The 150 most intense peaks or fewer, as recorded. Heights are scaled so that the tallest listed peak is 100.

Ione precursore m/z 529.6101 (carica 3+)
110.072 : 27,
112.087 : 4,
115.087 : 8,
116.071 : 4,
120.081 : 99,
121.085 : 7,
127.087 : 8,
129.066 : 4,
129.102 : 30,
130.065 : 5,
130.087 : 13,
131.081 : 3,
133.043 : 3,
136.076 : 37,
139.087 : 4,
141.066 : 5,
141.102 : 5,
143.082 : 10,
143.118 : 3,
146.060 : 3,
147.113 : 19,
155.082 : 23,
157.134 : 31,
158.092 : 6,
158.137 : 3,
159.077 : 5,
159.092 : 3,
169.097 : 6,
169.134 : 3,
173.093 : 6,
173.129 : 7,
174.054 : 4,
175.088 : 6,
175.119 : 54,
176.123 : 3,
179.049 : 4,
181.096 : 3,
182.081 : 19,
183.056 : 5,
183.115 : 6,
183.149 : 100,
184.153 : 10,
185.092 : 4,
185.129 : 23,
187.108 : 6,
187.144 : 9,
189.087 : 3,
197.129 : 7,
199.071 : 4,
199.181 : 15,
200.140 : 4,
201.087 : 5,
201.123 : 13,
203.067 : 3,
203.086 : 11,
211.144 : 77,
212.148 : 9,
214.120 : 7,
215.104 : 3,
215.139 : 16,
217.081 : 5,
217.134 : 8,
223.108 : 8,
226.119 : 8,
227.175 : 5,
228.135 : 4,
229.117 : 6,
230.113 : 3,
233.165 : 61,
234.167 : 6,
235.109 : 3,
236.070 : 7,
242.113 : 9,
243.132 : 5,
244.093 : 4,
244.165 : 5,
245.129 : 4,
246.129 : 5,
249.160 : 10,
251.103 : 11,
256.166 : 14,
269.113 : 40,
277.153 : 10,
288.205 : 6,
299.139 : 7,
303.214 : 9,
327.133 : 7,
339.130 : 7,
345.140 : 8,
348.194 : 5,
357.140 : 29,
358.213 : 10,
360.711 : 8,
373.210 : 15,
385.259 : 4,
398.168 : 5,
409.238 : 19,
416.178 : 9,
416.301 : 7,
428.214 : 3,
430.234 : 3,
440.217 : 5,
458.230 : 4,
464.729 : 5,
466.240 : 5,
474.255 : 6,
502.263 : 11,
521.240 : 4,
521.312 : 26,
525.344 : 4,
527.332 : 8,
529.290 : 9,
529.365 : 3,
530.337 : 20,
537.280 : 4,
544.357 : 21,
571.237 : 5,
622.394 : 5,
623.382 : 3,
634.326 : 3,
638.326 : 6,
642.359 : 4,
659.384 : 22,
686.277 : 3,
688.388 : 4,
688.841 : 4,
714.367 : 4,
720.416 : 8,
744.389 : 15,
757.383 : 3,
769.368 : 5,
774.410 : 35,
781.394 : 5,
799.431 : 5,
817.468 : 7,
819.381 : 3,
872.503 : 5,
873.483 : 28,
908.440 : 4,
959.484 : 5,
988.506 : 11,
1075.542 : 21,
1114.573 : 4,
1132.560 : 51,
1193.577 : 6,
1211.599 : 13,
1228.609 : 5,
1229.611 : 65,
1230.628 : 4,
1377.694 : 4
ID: PLFPGSDVDDQLKR
Confidence: 0.99
Mods: none; Calculated mass: 1585.8100 Da; Mass error: -1.0 ppm; Intensity explained: 45%; Precursor neutral mass: 1585.808 Da; Order taken from the database: P1-L2
Fragment annotation:
Imm-R-NH3	112.09
Imm-F	120.08
Imm-F isotope	121.09
int(PG-CO)	127.09
int(PG)	155.08
y1-NH3	158.09
y1	175.12
y1 isotope	176.12
a2	183.15
a2 isotope	184.15
int(DV-CO)	187.11
y3-NH3++	200.14
int(SD)	203.07
b2	211.14
b2 isotope	212.15
int(DV)	215.10
int(FP-CO)	217.13
int(PGS)	242.11
int(DQ)	244.09
int(FP)	245.13
y2	303.21
int(PGSD)	357.14
b3	358.21
y3	416.30
y4-NH3	527.33
y4	544.36
int(PGSDVD)	571.24
y5-NH3	642.36
y5	659.38
y12++	688.84
y6-NH3	757.38
y6	774.41
y7	873.48
y8	988.51
y9	1075.54
y10	1132.56
y11-H2O	1211.60
y11	1229.61

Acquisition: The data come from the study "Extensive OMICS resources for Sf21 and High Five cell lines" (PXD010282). The study covers Spodoptera frugiperda and Trichoplusia ni. The sample: strain: Sf21; material: cells; extract: tryptic peptides, high pH reversed-phase prefractionated; method: MaxQuant Andromeda peak list, HCD FTMS. The proteins had been digested by trypsin. Fragments with a clear isotope pattern were recalculated as singly charged ions.